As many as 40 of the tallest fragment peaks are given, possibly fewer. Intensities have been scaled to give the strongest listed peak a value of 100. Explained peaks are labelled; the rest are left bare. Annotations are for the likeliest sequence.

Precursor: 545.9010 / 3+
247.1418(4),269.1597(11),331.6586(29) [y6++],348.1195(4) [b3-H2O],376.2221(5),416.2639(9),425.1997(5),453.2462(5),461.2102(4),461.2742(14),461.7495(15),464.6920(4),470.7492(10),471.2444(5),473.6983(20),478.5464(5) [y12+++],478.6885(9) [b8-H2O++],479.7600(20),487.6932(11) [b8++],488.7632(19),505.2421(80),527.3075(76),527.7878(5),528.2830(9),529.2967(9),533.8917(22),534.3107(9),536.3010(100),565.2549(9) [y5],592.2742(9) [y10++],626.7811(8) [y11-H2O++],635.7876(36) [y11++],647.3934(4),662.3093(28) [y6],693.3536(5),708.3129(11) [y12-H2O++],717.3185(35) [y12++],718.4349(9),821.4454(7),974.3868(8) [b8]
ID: DSYSSRDYPSSRDT (prob. 90%)
Mass error: +0.2 ppm
Explained intensity: 29%
Stretches of unproven order: D1-S2, S5-Y8, S10-T14

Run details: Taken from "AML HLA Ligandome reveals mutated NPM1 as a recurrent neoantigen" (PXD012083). The sample comes from Homo sapiens. The study profiles HLA class I and class II (HLA-DR) ligandomes of primary acute myeloid leukemia tumor samples and two AML cell lines to look for endogenous neoantigens from recurrent shared mutations such as NPM1. Thirteen patient PBMC samples were each measured three times with complementary acquisition methods on an Orbitrap Elite, and the cell lines were measured on a Fusion Lumos. Cell lysis, HLA class I capture with W6/32 or HLA-DR capture with L243 on Protein A Sepharose, acetic acid elution, MWCO filtration, C18 StageTip desalting; nanoLC-MS/MS on in-house C18 columns, Orbitrap Elite (patients) or Fusion Lumos (cell lines). No protease step here; the peptides were measured undigested. Fragmentation type: CID.